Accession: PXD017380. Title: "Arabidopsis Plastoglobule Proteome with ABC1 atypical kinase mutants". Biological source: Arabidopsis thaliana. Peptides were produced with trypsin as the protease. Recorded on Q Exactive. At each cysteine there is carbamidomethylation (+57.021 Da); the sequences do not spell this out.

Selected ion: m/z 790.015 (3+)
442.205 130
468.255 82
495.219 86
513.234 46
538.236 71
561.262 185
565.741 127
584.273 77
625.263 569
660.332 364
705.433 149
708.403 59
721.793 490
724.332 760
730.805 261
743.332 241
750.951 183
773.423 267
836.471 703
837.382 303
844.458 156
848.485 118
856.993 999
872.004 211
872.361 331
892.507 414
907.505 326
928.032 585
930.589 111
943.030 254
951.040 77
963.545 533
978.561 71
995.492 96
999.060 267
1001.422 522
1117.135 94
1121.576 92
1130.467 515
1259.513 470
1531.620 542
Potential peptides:
- RVNDEEEEEENSAIVSTDM(+15.99)R (99%)
PTMs: oxidation on M19; Molecular formula: C92H150N28O43S; Calculated monoisotopic mass: 2367.0132 Da; Intensity explained: 50%; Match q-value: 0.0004; Observed mass: 2367.023 Da; Residues the ladder does not order: R1-E6, T17-R20
Annotation:
* 538.236 = y(4)
* 561.262 = y(5)-CH4SO
* 565.741 = b(9)²⁺
* 625.263 = y(5)
* 660.332 = y(6)-CH4SO
* 721.793 = b(12)-H2O²⁺
* 724.332 = y(6)
* 730.805 = b(12)²⁺
* 743.332 = b(6)
* 773.423 = y(7)-CH4SO
* 844.458 = y(8)-CH4SO
* 872.361 = b(7)
* 995.492 = y(9)
* 1001.422 = b(8)
* 1130.467 = b(9)
* 1259.513 = b(10)
* 1531.620 = b(13)